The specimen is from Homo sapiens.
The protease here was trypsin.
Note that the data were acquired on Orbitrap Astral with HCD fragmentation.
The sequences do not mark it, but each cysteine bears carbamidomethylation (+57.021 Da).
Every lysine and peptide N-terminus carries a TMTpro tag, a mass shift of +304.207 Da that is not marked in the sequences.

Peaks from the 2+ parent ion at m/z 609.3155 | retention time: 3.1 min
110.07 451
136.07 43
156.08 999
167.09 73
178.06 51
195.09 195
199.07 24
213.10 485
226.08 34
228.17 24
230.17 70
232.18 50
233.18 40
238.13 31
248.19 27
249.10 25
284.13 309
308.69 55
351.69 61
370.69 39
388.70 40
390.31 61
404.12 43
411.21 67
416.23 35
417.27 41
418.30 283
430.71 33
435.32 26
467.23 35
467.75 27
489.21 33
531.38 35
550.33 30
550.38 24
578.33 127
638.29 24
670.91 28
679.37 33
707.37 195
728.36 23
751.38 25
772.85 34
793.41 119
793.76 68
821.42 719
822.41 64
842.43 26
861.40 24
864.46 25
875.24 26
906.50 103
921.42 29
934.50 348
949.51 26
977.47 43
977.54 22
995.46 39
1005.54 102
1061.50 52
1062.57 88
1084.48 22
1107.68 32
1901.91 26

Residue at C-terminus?
Residue: histidine (H).

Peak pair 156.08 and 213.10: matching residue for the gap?
Gap 57.02: glycine (G), residue mass 57.02.

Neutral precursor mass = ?
Result 1216.616 Da; calc: (m/z − 1.00728) × 2.

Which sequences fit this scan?
LCENIAGH
ID confidence: confident

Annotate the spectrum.
| m/z | ion |
|---|---|
| 156.08 | y1 |
| 821.42 | b4 |
| 213.10 | y2 |
| 110.07 | imm(H) |
| 934.50 | b5 |
| 284.13 | y3 |
| 418.30 | b1 |
| 195.09 | y2-H2O |
| 707.37 | b3 |
| 578.33 | b2 |
| 906.50 | a5 |
| 1005.54 | b6 |
| 1062.57 | b7 |
| 390.31 | a1 |
| 404.12 | internal CEN |
| 679.37 | a3 |
| 550.33 | a2 |
| 977.54 | a6 |

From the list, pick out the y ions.
y1, y2 and y3.

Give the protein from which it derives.
Catalase (CAT, P04040), residues 459 to 466 (other genes whose proteins hold it: 1).